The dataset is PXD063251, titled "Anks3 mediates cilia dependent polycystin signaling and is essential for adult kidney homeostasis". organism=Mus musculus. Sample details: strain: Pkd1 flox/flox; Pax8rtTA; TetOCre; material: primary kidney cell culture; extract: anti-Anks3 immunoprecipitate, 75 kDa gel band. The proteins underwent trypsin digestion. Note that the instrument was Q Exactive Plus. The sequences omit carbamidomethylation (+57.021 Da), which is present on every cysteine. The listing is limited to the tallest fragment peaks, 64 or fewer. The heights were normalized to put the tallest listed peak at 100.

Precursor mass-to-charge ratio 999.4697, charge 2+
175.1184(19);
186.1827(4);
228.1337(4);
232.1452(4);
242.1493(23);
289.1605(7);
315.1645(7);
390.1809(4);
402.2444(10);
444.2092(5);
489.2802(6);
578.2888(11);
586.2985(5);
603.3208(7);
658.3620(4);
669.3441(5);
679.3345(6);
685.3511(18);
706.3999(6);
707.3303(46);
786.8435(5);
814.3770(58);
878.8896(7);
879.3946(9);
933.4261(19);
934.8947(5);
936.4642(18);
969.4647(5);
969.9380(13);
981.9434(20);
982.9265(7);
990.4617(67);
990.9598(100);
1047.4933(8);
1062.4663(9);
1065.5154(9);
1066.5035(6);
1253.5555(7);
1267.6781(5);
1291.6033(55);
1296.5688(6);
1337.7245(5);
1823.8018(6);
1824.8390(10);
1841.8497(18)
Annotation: y1 (175.1184); y3 (289.1605); y4 (402.2444); y5 (489.2802); y6 (603.3208); y8 (936.4642); y9 (1065.5154); y11 (1291.6033); y15++ (878.8896); b2 (242.1493); b5 (578.2888); b6 (707.3303); b8 (933.4261); b9 (1062.4663); b16 (1823.8018); y9-H2O (1047.4933); a6 (679.3345); p-H2O++ (990.4617); p-NH3++ (990.9598); int LGG (228.1337); int GKE (315.1645); y15++ isotope (879.3946)
Candidates, best first:
#1 IQEGKEPEEFWNSLGGR plus a sodium ion in place of a proton (+21.982 Da), site not determined, 0.90
Source protein: Scinderin (Scin, Q60604) | Protein positions: 580-596 | Taxon: Mus musculus | Observed mass: 1996.925 Da